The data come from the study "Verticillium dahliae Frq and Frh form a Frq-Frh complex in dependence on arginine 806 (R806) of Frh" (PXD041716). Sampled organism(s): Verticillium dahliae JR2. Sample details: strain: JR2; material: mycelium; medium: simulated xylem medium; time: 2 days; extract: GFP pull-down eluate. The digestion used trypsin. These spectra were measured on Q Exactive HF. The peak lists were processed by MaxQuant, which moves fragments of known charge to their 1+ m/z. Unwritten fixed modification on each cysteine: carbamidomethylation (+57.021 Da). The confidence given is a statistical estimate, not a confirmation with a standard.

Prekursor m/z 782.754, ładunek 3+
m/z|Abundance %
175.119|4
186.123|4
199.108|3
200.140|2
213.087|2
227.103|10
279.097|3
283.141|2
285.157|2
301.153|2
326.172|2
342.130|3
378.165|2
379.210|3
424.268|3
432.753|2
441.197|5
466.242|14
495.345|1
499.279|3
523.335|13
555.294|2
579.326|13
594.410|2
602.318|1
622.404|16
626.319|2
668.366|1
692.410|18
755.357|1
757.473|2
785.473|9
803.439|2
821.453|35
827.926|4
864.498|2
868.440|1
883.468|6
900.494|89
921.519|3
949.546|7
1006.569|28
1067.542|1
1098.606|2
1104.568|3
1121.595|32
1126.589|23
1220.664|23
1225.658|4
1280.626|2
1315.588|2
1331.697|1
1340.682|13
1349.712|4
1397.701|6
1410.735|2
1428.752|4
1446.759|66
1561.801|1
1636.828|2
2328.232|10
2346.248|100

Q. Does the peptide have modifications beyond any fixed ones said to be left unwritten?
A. No, none to report.

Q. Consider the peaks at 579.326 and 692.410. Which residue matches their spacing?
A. Observed 113.084, residue mass 113.084, matched to leucine or isoleucine (L/I).

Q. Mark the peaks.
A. y1 at 175.119, internal-GK at 186.123, internal-PE-CO at 199.108, internal-DP at 213.087, internal-PE at 227.103, internal-YD at 279.097, internal-DGK at 301.153, internal-PEV at 326.172, internal-DPE at 342.130, internal-VYD at 378.165, y3 at 379.210, b4 at 424.268, internal-DPEV at 441.197, y4 at 466.242, b9^2+ at 499.279, b5 at 523.335, y5 at 579.326, a6 at 594.410, y11-NH3^2+ at 602.318, b6 at 622.404, internal-PEVDGK at 626.319, y6 at 692.410, a7 at 757.473, b7 at 785.473, y7-H2O at 803.439, y7 at 821.453, b15^2+ at 827.926, b8-NH3 at 883.468, b8 at 900.494, y8 at 949.546, y9 at 1006.569, y10-NH3 at 1104.568, y10 at 1121.595, b10 at 1126.589, y11 at 1220.664, b11 at 1225.658, y12-H2O at 1331.697, b12 at 1340.682, y12 at 1349.712, b13 at 1397.701, y13-H2O at 1428.752, y13 at 1446.759, y14 at 1561.801, b15-H2O at 1636.828, p at 2346.248

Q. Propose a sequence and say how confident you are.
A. RGPLVVYDPEVDGKELISGFR (99%)

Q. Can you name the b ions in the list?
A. b4, b5, b6, b7, b8, b9, b10, b11, b12, b13 and b15.

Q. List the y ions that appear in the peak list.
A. y1, y3, y4, y5, y6, y7, y8, y9, y10, y11, y12, y13 and y14.